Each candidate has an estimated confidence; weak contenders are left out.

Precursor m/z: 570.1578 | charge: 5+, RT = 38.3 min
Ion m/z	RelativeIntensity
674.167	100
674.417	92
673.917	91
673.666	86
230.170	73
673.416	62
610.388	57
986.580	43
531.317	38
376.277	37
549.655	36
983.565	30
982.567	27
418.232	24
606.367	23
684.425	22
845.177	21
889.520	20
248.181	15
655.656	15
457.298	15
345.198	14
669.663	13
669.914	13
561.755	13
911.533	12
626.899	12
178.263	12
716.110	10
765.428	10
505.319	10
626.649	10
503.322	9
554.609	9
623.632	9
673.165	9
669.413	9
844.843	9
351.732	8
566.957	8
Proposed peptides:
- [TMT6plex]-DK[TMT6plex]PIK[TMT6plex]TETK[TMT6plex]PSVTEK[TMT6plex] | 99%
Elemental formula: C114[13C]20H229N24[15N]5O36; Calculated mass: 2845.7503 Da; Matched intensity: 25%; Backbone bonds with an ion: 7 of 14; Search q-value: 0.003; Precursor neutral mass: 2845.753 Da; Order not shown by the fragments: P3-E7, T8-K9, P10-V12
Peaks accounted for:
376.277: y(1)
505.319: y(2)
606.367: y(3)
889.520: y(6)
674.417: y(8)++
345.198: b(1)
351.732: b(2)++
230.170: cleaved tag

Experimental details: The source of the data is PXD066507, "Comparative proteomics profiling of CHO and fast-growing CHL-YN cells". In terms of species, the sample is from Cricetulus griseus. enzyme=trypsin. Acquired on Orbitrap Fusion Lumos with HCD.